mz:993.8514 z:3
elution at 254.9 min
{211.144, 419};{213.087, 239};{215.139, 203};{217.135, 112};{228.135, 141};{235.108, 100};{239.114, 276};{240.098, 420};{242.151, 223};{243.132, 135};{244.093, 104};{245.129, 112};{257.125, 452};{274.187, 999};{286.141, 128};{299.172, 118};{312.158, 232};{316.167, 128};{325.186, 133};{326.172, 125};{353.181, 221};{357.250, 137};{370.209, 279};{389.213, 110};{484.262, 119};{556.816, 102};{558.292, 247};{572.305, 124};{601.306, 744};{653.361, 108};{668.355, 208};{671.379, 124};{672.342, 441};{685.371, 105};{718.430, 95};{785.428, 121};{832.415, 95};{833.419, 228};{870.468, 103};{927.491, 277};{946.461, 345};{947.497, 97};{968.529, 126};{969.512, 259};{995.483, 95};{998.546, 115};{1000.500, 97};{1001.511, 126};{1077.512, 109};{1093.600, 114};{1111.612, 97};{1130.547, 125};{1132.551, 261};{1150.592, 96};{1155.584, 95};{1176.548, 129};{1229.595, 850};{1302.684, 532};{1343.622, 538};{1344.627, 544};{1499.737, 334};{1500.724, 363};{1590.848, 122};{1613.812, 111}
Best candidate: QQLPAFLELAQQLGVNPWNTENVDVR [99%]
Modifications: none; Calculated mass: 2978.5250 Da; Precursor mass error: +2.5 ppm; Backbone bonds with an ion: 13 of 25; Species: Homo sapiens; Order not fixed by the main ion series: P4-F6, L7-E8, L9-A10, Q11-L13, G14-V15, T20-V23, V25-R26
Fragment assignments:
239.114	b2-H2O
240.098	b2-NH3
257.125	b2
274.187	y2
299.172	internal QLG
316.167	internal PAF
353.181	b3-NH3
370.209	b3
389.213	y3
558.292	internal PAFLE
671.379	internal PAFLEL
685.371	b6
832.415	y7
927.491	b8
946.461	y8
1093.600	b10-H2O
1111.612	b10
1132.551	y9
1229.595	y10
1343.622	y11
1344.627	y11 13C
1499.737	y13

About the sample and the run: Species sampled: Homo sapiens. The sample was digested using trypsin. Tandem mass spectra were obtained by HCD.